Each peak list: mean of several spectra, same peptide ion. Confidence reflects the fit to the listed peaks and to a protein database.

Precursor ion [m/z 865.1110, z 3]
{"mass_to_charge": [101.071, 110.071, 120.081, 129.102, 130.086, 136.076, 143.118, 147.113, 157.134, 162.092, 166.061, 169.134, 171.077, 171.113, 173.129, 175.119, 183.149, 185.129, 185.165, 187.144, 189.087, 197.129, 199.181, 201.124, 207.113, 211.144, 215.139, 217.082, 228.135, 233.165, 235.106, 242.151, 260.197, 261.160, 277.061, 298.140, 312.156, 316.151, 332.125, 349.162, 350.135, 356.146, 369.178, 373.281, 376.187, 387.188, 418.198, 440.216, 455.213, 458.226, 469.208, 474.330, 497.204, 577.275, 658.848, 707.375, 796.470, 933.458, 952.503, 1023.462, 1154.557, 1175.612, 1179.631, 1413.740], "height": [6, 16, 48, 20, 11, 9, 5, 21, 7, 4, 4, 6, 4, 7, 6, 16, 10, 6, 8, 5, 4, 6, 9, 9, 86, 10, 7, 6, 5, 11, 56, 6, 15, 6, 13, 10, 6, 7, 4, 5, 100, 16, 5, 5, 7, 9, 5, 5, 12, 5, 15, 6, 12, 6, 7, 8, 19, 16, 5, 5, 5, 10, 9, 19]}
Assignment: SFDFILN[Deamidated]TVAAPHNLDDFTTLLK
Probability: 99%
Modifications: deamidation on N7; Intensity explained: 73%; Backbone bonds with an ion: 11 of 22; Order taken from the database: S1-F2, I5-A11, N14-L15, D16-T19
Peak identities: 147.113 is y1, 260.197 is y2, 373.281 is y3, 187.144 is y3^2+, 474.330 is y4, 952.503 is y8, 1179.631 is y10, 658.848 is y11^2+, 1413.740 is y12, 707.375 is y12^2+, 235.106 is b2, 350.135 is b3, 497.204 is b4, 129.102 is y1-H2O, 130.086 is y1-NH3, 332.125 is b3-H2O, 207.113 is a2, 469.208 is a4, 143.118 is int VA-CO, 171.113 is int VA, 173.129 is int TV-CO, 189.087 is int N[Deamidated]T-CO, 197.129 is int TL-H2O, 201.124 is int TV, 215.139 is int TL, 217.082 is int N[Deamidated]T, 228.135 is int NL, 233.165 is int FI-CO, 242.151 is int VAA, 261.160 is int FI, 298.140 is int N[Deamidated]TV-H2O, 316.151 is int N[Deamidated]TV, 349.162 is int PHN, 376.187 is int DFI, 387.188 is int N[Deamidated]TVA, 577.275 is int PHNLD, 110.071 is imm. H, 120.081 is imm. F

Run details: The sample was taken from Escherichia coli. The fragments were produced by HCD.